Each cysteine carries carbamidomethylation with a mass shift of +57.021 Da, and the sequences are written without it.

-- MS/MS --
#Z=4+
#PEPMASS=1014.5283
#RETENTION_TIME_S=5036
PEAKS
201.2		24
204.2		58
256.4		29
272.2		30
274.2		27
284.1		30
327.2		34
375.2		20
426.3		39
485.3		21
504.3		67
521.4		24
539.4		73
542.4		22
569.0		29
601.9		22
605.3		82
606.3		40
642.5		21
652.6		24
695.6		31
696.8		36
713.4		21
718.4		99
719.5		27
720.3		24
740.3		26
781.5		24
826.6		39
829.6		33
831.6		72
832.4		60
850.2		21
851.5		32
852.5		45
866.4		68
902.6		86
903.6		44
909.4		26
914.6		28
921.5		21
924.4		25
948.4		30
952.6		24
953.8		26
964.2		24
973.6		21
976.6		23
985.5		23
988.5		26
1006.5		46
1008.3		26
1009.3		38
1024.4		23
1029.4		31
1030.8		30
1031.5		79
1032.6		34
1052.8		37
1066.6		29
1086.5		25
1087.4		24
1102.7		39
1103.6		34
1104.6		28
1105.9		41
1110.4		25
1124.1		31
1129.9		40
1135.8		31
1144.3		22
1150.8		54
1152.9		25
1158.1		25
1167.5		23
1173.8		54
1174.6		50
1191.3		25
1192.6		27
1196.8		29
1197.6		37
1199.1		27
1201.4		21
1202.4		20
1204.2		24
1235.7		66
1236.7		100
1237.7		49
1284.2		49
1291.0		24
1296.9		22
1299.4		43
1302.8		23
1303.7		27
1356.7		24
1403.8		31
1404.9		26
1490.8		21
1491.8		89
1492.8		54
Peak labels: 256.4 = b3 or y2-H2O, 274.2 = y2, 327.2 = b4, 375.2 = y3, 426.3 = b5, 504.3 = y4, 521.4 = b6-H2O, 539.4 = b6, 605.3 = y5, 606.3 = y5 isotope, 652.6 = b7, 718.4 = y6, 719.5 = y6 isotope, 781.5 = b8, 829.6 = y15²⁺, 831.6 = y7, 852.5 = b9, 902.6 = y8, 903.6 = y8 isotope, 1031.5 = y9, 1032.6 = y9 isotope, 1102.7 = y10, 1103.6 = y10 isotope, 1173.8 = y11, 1174.6 = y11 isotope, 1236.7 = b12, 1237.7 = b12 isotope, 1302.8 = y12, 1303.7 = b27-H2O²⁺, 1491.8 = b15, 1492.8 = b15 isotope
Rank 1: ALAAVLLQ(+0.98)ALDRPASPPAPSGSQQGPEEEAAEALLTETVR (toss-up) / ALAAVLLQALDR(+0.98)PASPPAPSGSQQGPEEEAAEALLTETVR (long shot) / ALAAVLLQALDRPASPPAPSGSQ(+0.98)QGPEEEAAEALLTETVR (long shot) / ALAAVLLQALDRPASPPAPSGSQQ(+0.98)GPEEEAAEALLTETVR (long shot)
Localization is not certain.

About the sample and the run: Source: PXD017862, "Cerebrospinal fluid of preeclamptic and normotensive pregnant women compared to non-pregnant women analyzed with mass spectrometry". The sample derives from Homo sapiens. The study asks whether pregnancy-related proteins in cerebrospinal fluid are associated with preeclampsia. CSF collected at spinal anesthesia from preeclamptic women, normotensive pregnant women and non-pregnant women was compared by label-free proteomics. Experimental condition: material: cerebrospinal fluid; clinical group: non-pregnant. Protein cleavage by trypsin. Setup: Orbitrap Fusion Lumos, HCD. Fragments were measured at unit resolution, so match them within 0.5 m/z.